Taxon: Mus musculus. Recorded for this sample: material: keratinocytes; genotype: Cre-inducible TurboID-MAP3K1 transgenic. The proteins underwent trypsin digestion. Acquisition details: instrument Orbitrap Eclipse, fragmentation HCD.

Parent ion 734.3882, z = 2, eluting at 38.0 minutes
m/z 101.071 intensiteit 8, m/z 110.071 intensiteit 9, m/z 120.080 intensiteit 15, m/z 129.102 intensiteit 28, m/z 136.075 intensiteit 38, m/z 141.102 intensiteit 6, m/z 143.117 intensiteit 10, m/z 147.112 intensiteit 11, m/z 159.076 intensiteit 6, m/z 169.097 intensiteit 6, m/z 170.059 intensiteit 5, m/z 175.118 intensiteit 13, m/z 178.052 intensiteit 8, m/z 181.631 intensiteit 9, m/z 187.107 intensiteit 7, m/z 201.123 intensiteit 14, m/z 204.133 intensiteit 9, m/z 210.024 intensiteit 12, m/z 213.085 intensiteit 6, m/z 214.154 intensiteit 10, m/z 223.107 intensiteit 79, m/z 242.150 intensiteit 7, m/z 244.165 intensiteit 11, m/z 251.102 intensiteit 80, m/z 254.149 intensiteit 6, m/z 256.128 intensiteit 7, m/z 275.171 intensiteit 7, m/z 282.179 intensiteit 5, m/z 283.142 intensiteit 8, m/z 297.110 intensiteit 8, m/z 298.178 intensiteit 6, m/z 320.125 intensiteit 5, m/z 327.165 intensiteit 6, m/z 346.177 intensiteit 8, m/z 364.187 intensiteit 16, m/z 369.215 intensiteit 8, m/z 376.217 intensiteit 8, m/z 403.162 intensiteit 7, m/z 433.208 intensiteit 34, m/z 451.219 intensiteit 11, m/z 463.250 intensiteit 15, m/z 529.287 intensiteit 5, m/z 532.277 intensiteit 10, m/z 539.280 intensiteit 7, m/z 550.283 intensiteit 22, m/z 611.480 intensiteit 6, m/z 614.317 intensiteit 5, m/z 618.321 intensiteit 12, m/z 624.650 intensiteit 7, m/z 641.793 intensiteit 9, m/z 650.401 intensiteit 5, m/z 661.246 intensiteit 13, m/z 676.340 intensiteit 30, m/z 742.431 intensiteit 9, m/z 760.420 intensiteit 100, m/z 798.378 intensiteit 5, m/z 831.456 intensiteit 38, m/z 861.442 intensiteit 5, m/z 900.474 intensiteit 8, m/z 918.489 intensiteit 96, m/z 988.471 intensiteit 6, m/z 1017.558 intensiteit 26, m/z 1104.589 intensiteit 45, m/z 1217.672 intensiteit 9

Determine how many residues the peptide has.
The peptide has 15 residues.

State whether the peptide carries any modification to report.
No modifications to list.

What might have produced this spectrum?
SYLSVSAPLSSTAGK (confidence 99%)

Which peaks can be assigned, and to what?
147.112 is y1; 204.133 is y2; 275.171 is y3; 376.217 is y4; 463.250 is y5; 760.420 is y8; 831.456 is y9; 1017.558 is y11; 1104.589 is y12; 1217.672 is y13; 251.102 is b2; 364.187 is b3; 451.219 is b4; 550.283 is b5; 918.489 is b9; 129.102 is y1-H2O; 187.107 is y2-NH3; 346.177 is b3-H2O; 433.208 is b4-H2O; 532.277 is b5-H2O; 900.474 is b9-H2O; 223.107 is a2; 141.102 is internal-AP-CO; 159.076 is internal-SA; 169.097 is internal-AP; 201.123 is internal-LS; 256.128 is internal-SAP; 282.179 is internal-APL; 298.178 is internal-PLS; 369.215 is internal-SAPL; 136.075 is imm(Y)

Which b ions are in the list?
b2, b3, b4, b5 and b9.